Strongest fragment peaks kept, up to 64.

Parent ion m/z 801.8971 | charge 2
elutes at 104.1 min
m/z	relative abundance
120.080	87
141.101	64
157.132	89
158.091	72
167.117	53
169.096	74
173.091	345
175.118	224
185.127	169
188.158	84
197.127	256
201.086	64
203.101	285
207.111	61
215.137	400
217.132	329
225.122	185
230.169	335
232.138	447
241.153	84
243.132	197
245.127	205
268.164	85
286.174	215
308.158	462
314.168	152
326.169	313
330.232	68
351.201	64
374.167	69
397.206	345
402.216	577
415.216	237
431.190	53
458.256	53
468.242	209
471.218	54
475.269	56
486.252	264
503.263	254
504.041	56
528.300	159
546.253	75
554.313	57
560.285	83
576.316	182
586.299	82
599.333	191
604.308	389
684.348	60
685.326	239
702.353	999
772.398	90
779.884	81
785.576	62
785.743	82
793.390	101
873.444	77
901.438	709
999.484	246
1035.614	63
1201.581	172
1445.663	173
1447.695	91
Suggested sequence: [TMT6plex]-GDTTPAEPPFEGR, 99%
Mods: a TMT 6/10/11-plex tag on the N-terminus
Precursor error: -5.7 ppm
Observed mass: 1601.780 Da
Order taken from the database: G1-D2, P5-A6, P8-E11
Annotation: 702.35 y6; 901.44 b7; 402.22 b2; 232.14 y2; 604.31 b4; 230.17 intact tag; 503.26 b3; 999.48 y9; 685.33 y6-17; 175.12 y1; 576.32 a4; 1201.58 y11; 793.39 parent-17^2; 772.40 b6; 120.08 immonium F; 586.30 b4-18; 873.44 a7; 158.09 y1-17; 374.17 internal-PFE; 684.35 y6-18; 475.27 a3; 471.22 internal-EPPF; 431.19 internal-PFEG

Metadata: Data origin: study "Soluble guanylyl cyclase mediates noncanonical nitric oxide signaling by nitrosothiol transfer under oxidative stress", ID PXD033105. Organisms in this study: Mus musculus and Rattus norvegicus. Peptides were produced with trypsin as the protease. Mass spectrometer: Q Exactive HF.